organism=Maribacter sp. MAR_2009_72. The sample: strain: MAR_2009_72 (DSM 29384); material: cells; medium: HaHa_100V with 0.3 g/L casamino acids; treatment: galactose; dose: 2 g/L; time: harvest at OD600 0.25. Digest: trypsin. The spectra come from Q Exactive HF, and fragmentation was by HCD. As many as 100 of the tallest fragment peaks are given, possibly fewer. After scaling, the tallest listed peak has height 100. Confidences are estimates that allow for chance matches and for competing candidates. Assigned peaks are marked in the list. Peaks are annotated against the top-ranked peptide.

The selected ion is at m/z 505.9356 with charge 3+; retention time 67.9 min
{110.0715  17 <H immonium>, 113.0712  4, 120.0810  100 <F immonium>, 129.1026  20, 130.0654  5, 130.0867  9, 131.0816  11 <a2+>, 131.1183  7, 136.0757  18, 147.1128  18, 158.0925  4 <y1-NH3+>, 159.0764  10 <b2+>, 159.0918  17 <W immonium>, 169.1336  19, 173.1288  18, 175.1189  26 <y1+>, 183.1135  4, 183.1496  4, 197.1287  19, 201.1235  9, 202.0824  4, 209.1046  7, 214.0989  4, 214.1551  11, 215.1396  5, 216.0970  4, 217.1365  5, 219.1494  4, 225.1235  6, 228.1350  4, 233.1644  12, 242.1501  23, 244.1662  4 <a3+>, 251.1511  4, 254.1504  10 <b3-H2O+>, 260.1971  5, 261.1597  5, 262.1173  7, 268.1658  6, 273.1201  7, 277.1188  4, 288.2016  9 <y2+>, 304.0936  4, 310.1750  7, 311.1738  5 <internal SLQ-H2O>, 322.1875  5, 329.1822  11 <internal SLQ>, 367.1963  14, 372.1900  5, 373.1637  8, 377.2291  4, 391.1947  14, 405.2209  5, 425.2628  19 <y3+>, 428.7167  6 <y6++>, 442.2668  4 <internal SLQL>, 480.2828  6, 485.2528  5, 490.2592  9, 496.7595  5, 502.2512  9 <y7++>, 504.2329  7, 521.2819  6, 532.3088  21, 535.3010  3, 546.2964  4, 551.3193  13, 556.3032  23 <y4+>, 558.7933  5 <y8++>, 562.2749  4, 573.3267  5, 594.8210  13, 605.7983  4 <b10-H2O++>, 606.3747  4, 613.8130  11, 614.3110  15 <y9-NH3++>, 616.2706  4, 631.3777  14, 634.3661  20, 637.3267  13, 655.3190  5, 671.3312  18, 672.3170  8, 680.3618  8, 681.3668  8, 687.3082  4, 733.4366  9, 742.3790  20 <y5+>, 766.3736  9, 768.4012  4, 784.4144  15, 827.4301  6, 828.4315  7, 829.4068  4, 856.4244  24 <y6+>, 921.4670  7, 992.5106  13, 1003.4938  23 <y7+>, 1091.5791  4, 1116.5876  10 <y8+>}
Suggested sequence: ASLQLFNWMHLR
Chance of being right: 0.99
Other contenders: none found
Modified residues: none; Chemical formula: C70H106N20O16S; Monoisotopic mass: 1514.7816 Da; Mass error: +2.2 ppm; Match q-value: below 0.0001; Neutral mass: 1514.785 Da; Order taken from the database: A1-S2, L3-Q4
Likely also present: WWNQAFEAIGYK (3+, m/z 504.91): y1+ at 147.1128, y2+ at 310.1750, y3+ at 367.1963, b2+ at 373.1637, y4+ at 480.2828, y5+ at 551.3193, y6+ at 680.3618, y7+ at 827.4301